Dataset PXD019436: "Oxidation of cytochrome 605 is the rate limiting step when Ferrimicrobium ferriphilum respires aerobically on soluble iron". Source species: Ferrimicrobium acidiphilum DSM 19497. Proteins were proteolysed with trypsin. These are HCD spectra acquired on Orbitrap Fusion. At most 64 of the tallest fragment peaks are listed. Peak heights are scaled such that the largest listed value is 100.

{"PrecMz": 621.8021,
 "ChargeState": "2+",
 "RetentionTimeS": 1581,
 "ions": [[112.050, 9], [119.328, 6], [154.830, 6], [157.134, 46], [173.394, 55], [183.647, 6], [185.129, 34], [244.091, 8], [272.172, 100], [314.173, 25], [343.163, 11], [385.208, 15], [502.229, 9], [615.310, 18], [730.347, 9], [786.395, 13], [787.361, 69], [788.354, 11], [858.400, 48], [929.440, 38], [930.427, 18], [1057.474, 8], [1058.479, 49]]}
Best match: AIEAAGDIDN[+0.9840]PR
Estimated confidence: 99%
Molecular formula: C51H83N15O21; Calculated monoisotopic mass: 1241.5888 Da; Explained intensity: 76%; Bond coverage: 8 of 11; Protein: Proline iminopeptidase (fpaP, A0A0D8FUQ1); Residues: 179-190; Taxon: Ferrimicrobium acidiphilum; Observed mass: 1241.590 Da; Order taken from the database: A1-I2, D9-N10, P11-R12
Peaks accounted for: 157.134 (a2); 185.129 (b2); 272.172 (y2); 314.173 (b3); 385.208 (b4); 502.229 (y4); 615.310 (y5); 730.347 (y6); 787.361 (y7); 858.400 (y8); 929.440 (y9); 1058.479 (y10)